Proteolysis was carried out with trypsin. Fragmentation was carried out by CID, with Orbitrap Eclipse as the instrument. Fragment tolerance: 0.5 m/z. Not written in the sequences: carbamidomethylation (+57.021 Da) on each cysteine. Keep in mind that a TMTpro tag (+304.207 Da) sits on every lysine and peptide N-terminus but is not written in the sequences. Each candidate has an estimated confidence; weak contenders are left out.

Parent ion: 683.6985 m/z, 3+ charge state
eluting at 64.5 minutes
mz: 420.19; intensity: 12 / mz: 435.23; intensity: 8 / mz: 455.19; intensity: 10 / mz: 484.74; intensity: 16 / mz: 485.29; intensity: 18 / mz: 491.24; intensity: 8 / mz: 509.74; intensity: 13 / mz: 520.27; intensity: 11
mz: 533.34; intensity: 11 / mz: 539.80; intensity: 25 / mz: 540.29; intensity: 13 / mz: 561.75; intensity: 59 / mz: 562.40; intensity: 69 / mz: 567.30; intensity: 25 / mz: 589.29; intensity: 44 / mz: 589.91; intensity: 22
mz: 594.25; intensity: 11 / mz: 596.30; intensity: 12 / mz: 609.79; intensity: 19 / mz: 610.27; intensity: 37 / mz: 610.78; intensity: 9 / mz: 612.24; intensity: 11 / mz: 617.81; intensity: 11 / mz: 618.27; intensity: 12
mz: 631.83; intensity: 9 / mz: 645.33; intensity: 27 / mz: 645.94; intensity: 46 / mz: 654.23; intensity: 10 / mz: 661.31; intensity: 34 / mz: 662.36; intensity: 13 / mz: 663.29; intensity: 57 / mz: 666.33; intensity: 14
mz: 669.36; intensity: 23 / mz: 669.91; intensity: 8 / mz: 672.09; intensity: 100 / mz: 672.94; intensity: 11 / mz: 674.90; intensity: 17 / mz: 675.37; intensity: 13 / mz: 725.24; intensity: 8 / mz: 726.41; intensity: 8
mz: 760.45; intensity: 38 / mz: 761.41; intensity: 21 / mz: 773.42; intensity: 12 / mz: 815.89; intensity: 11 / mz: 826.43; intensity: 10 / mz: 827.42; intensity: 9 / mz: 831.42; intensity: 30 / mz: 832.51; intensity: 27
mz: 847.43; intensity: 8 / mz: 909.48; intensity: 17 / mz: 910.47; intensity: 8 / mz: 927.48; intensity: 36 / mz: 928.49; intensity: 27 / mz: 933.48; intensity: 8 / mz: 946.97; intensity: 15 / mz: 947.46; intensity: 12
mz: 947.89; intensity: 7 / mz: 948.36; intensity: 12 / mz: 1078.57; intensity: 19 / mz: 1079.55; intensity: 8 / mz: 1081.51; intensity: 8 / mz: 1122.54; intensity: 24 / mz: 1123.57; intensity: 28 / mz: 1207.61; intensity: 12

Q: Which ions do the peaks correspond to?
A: y4+ 420.19 | y5+ 533.34 | y6+ 661.31 | y7+ 760.45 | y8+ 831.42 | y9++ 484.74 | y11+ 1122.54 | y11++ 561.75 | y12++ 612.24 | y13++ 663.29 | b1+ 491.24 | b2+ 654.23 | b4+ 826.43 | b5+ 927.48 | b7+ 1081.51 | b8++ 610.27 | b9++ 645.33 | b12++ 815.89 | b14++ or b5-H2O+ 909.48 | y6+ isotope 662.36 | y7+ isotope 761.41 | b5+ isotope 928.49

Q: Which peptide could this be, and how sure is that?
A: WYATTPGHAVQLSTGR
Confidence: secure, 99%

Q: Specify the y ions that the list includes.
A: y4, y5, y6, y7, y8, y9, y11, y12 and y13.